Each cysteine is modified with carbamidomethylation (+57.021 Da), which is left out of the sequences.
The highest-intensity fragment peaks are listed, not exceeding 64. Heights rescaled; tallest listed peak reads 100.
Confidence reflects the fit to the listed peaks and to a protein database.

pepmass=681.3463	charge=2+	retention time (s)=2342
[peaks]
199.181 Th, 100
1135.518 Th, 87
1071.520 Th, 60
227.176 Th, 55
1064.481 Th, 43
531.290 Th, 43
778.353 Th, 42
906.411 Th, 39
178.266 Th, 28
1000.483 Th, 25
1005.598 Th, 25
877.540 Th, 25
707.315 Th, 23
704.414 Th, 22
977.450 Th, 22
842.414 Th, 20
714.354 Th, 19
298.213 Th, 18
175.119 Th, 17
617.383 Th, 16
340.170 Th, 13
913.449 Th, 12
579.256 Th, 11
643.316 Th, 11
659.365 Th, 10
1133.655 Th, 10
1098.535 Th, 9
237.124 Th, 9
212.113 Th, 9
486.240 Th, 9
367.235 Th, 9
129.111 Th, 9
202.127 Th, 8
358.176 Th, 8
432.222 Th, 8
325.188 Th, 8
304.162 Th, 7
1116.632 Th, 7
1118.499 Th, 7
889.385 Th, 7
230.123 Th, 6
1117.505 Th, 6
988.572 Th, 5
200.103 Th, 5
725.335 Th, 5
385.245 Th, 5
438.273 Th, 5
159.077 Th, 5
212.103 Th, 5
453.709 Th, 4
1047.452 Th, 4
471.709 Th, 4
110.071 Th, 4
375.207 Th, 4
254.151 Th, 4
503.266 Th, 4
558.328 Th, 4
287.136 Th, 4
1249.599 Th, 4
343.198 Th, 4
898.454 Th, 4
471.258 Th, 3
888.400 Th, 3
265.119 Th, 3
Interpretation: IIASAQAQM[Oxidation]QER, confident
Mods: oxidation on M9 | Chemical formula: C55H96N18O20S | Matched intensity: 69% | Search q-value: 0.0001 | From protein: Hypothetical conserved protein (RHE_CH03754, Q2K3T3) | Location: 91-102 | Taxon: Rhizobium etli
Fragment matches: {"175.119": "y1", "304.162": "y2", "432.222": "y3", "579.256": "y4", "707.315": "y5", "778.353": "y6", "906.411": "y7", "453.709": "y7²⁺", "977.450": "y8", "1064.481": "y9", "1135.518": "y10", "227.176": "b2", "298.213": "b3", "385.245": "b4", "287.136": "y2-NH3", "643.316": "y5-CH4SO", "714.354": "y6-CH4SO", "842.414": "y7-CH4SO", "888.400": "y7-H2O", "889.385": "y7-NH3", "1000.483": "y9-CH4SO", "1047.452": "y9-NH3", "1071.520": "y10-CH4SO", "1117.505": "y10-H2O", "1118.499": "y10-NH3", "367.235": "b4-H2O", "438.273": "b5-H2O", "913.449": "b9-NH3", "199.181": "a2", "159.077": "AS internal", "200.103": "AQ internal", "343.198": "IASA internal", "358.176": "ASAQ internal"}

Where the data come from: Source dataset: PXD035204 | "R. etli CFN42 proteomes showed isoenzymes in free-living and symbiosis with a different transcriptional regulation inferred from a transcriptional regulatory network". The sample derives from Rhizobium etli CFN 42. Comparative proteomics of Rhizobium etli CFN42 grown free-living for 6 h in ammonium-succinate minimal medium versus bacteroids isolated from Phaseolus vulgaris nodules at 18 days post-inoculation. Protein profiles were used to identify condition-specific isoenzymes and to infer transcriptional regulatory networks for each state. Conditions of this sample: strain: CFN42; material: free-living cells; setting: free-living culture; time: 6 h growth; medium: minimal medium with ammonium chloride and succinate. Protease: trypsin. MS2 spectra: HCD, acquired on LTQ.